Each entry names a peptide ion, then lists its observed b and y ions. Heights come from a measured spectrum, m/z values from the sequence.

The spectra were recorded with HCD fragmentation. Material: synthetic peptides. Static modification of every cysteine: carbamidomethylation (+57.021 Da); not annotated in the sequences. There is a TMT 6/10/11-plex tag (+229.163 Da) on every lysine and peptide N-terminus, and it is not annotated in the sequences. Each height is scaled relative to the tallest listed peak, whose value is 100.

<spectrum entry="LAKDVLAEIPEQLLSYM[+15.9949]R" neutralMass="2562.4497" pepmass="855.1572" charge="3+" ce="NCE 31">
<mz>175.12 443.79 493.33 549.87 572.25 576.79 585.39 649.91 685.33 706.45 798.42 819.50 883.53 926.48 940.07 996.61 1152.57 1265.66 1298.81 1394.70 1411.89 1465.74</mz>
<intensity>3 35 16 24 5 14 22 100 3 92 3 5 5 5 5 3 43 5 8 3 11 3</intensity>
<label>"y1" "b4^2" "b5^2" "b6^2" "y4" "y9^2" "b7^2" "b8^2" "y5" "b9^2" "y6" "b11^2" "b12^2" "y7" "b13^2" "b14^2" "y9" "y10" "b8" "y11" "b9" "y12"</label>
</spectrum>

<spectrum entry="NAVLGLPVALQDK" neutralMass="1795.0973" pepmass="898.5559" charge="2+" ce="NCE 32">
<mz>344.21 376.28 415.25 491.30 500.31 514.32 619.36 627.40 684.42 732.45 797.51 803.48 894.56 902.55 993.63 999.60 1064.67 1112.69 1169.71 1177.75 1282.79 1305.81 1381.86 1420.84 1452.90</mz>
<intensity>17 55 36 13 2 60 17 43 53 14 81 17 2 3 10 100 7 9 34 5 27 3 8 12 5</intensity>
<label>"b1" "y1" "b2" "y2" "y7^2" "b3" "y3" "b4" "b5" "y4" "b6" "y5" "b7" "y6" "b8" "y7" "b9" "y8" "y9" "b10" "y10" "b11" "y11" "b12" "y12"</label>
</spectrum>

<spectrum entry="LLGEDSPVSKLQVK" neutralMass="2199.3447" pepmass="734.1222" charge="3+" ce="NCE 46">
<mz>343.25 376.28 456.34 475.34 513.36 537.38 580.89 603.40 642.40 678.95 716.49 722.47 742.94 757.43 799.48 844.46 863.51 873.01 929.56 941.51 1040.58 1073.74 1127.61 1160.78</mz>
<intensity>100 57 35 30 20 3 7 24 24 5 22 6 7 77 1 30 2 2 2 7 10 2 5 4</intensity>
<label>"b1" "y1" "b2" "y2" "b3" "y5^2" "y6^2" "y3" "b4" "y8^2" "y4" "y9^2" "b10^2" "b5" "b11^2" "b6" "b12^2" "y12^2" "y13^2" "b7" "b8" "y5" "b9" "y6"</label>
</spectrum>

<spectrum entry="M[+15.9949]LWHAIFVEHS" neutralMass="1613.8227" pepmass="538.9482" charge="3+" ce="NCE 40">
<mz>106.05 243.11 372.15 377.21 407.22 442.74 471.22 490.29 499.28 572.81 618.29 676.37 731.37 802.41 813.43 884.47</mz>
<intensity>2 56 14 30 98 100 10 44 33 7 14 33 6 7 5 3</intensity>
<label>"y1" "y2" "y3" "b1" "b4^2" "b5^2" "y4" "b2" "b6^2" "b7^2" "y5" "b3" "y6" "y7" "b4" "b5"</label>
</spectrum>

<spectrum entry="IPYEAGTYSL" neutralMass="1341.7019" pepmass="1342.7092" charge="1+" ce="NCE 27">
<mz>343.25 603.37 611.30 732.41 803.45 860.47 961.52 1000.46 1124.58 1211.61</mz>
<intensity>86 12 6 35 28 14 33 100 40 32</intensity>
<label>"b1" "b3" "y6" "b4" "b5" "b6" "b7" "y9" "b8" "b9"</label>
</spectrum>

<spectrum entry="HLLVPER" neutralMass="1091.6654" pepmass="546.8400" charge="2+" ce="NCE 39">
<mz>175.12 367.23 401.21 480.31 500.28 593.40 613.37 692.47 726.45 918.56</mz>
<intensity>100 53 26 43 11 55 23 37 33 7</intensity>
<label>"y1" "b1" "y3" "b2" "y4" "b3" "y5" "b4" "y6" "b6"</label>
</spectrum>